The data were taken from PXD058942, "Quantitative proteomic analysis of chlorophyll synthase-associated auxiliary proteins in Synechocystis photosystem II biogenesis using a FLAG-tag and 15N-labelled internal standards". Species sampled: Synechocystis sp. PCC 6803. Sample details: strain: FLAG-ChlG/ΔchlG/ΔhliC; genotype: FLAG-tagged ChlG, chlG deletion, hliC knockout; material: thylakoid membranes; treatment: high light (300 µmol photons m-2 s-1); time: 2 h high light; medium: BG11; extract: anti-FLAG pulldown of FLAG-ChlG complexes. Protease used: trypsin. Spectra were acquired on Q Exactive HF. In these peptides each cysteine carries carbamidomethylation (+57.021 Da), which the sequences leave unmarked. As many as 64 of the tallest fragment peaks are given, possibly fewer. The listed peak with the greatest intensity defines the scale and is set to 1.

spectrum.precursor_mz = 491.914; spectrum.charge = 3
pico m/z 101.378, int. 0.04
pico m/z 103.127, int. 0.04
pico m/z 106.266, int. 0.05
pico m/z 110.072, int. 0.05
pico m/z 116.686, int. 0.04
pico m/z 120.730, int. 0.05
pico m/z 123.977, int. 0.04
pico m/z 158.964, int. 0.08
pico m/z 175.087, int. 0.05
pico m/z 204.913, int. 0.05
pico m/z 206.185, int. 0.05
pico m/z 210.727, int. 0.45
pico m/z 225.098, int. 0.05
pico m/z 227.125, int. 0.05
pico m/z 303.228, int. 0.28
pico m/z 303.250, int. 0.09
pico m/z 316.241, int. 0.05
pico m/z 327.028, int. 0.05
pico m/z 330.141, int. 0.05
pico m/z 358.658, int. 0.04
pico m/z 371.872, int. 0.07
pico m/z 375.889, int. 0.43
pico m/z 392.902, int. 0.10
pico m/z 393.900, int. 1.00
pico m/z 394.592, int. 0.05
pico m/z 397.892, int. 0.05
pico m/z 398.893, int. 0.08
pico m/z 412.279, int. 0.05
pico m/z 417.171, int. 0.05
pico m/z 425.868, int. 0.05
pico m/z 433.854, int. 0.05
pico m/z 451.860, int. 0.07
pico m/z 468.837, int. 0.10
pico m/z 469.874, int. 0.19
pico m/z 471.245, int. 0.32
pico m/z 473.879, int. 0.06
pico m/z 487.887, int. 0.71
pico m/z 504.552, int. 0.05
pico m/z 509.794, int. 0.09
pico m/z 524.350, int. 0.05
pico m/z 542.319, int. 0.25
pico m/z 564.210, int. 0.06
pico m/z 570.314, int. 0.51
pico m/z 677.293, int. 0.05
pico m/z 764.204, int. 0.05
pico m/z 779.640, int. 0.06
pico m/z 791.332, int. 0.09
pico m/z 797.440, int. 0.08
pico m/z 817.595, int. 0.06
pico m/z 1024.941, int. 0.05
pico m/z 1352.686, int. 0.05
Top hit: RWQVINIM(ox)SHSS
Posterior probability: 0.99
Calculated mass: 1472.7194 Da
Bonds covered: 7 of 11
Protein match: Small ribosomal subunit protein uS17 (rpsQ, P73311)
Residues: 70-81
Protein's organism: Synechocystis sp.
Neutral mass: 1472.720 Da
Residues whose order the peaks leave open: R1-Q3, H10-S12
Explained peaks: [(330.141, "y3"), (417.171, "y4"), (564.210, "y5"), (677.293, "y6"), (791.332, "y7"), (471.245, "b3"), (570.314, "b4"), (797.440, "b6"), (542.319, "a4"), (110.072, "imm(H)")]